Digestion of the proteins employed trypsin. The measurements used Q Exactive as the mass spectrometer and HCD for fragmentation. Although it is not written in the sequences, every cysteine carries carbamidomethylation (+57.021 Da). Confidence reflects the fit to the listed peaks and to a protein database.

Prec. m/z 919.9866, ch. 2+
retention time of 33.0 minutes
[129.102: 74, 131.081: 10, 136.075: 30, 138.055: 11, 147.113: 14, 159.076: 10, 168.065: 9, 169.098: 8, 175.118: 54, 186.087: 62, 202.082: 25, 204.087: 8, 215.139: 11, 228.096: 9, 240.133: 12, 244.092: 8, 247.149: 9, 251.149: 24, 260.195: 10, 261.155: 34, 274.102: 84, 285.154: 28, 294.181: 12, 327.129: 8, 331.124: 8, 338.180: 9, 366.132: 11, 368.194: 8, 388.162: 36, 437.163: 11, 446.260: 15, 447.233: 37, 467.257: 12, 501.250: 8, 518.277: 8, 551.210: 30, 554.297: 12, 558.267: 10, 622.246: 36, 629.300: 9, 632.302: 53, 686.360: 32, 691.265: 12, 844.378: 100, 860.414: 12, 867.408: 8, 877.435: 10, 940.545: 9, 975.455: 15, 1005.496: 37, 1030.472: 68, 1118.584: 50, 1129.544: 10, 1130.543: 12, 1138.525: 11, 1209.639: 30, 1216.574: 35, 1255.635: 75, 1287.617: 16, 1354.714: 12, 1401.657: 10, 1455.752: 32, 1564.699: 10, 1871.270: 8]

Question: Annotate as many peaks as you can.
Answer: y1 +R at 175.118 | y4 +NGT at 447.233 | y8 at 877.435 | y9 +Q at 1005.496 | y10 +L at 1118.584 | y11 +H at 1255.635 | y12 +V at 1354.714 | y13 +T at 1455.752 | b2 +GQ at 186.087 | b3 +V at 285.154 | y5-18 at 558.267 | y8-17 at 860.414 | b5-18 at 467.257 | internal TVH at 338.180

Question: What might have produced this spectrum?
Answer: GQVVTVHLQTSLENGTR 99%